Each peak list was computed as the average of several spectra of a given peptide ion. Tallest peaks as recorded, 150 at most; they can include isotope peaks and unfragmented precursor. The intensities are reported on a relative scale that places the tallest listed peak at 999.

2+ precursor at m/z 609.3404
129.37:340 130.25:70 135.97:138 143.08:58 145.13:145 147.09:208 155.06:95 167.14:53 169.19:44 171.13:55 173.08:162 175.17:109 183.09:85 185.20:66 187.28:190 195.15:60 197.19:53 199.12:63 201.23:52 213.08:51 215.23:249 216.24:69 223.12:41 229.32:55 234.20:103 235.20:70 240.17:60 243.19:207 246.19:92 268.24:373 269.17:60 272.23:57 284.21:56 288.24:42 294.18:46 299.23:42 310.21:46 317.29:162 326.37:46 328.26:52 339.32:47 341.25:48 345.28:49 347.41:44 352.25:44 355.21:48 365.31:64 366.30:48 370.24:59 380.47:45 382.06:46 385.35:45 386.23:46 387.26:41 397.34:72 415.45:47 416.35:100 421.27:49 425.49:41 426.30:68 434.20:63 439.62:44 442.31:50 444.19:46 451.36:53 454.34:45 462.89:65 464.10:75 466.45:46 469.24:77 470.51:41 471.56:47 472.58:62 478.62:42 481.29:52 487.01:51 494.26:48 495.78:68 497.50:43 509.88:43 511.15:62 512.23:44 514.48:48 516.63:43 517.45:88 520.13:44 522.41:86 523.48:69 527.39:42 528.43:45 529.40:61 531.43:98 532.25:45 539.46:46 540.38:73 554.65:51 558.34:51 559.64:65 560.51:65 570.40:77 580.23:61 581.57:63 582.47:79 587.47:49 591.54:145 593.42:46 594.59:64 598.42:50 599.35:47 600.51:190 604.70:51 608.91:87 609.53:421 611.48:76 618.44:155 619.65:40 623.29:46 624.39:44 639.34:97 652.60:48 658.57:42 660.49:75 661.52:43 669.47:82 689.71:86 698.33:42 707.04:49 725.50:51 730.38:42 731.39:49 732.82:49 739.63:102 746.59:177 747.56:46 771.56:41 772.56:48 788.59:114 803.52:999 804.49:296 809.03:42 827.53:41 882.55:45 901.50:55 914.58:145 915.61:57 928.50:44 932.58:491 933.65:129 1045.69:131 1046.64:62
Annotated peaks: 147.09 -> y1 +K, 246.19 -> y2 +V, 317.29 -> y3 +A, 416.35 -> y4 +V, 517.45 -> y5 +T, 618.44 -> y6 +T, 746.59 -> y8 +GA, 803.52 -> y9 +G, 932.58 -> y10 +E, 1045.69 -> y11 +L, 173.08 -> b2 +AT, 529.40 -> b6, 901.50 -> b10, 299.23 -> y3-H2O, 914.58 -> y10-H2O, 155.06 -> b2-H2O, 268.24 -> b3-H2O, 397.34 -> b4-H2O, 454.34 -> b5-H2O, 145.13 -> a2, 600.51 -> precursor-H2O²⁺, 747.56 -> y8 M+1, 804.49 -> y9 M+1, 933.65 -> y10 M+1, 1046.64 -> y11 M+1
Suggested sequence: ATLEGGATTVAVK, probability 99%
Modifications: none
Molecular formula: C52H92N14O19
Matched intensity: 35%
Cleavages seen: 11 of 12

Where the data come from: Derived from Zea mays. Which fragmentation method? HCD. Fragment m/z values are accurate only to about 0.5.